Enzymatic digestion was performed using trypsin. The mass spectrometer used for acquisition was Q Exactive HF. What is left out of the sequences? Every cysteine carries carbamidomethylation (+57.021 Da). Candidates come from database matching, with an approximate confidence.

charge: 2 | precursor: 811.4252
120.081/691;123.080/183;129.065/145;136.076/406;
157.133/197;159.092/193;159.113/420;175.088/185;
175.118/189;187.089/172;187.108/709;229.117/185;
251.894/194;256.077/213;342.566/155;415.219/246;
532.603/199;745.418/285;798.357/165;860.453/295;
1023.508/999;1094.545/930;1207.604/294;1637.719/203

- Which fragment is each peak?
  175.118 is y1 +R | 745.418 is y7 | 860.453 is y8 +D | 1023.508 is y9 +Y | 1094.545 is y10 +A | 187.108 is b2 +SV | 415.219 is b4 +ID | 159.113 is a2 | 229.117 is int(ID) | 136.076 is imm. Y

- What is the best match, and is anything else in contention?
  SVIDIAYDISEGLAR
How sure: 0.99

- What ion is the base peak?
  m/z 1023.508 = y9; the last 9 residues (YDISEGLAR), charge 1+.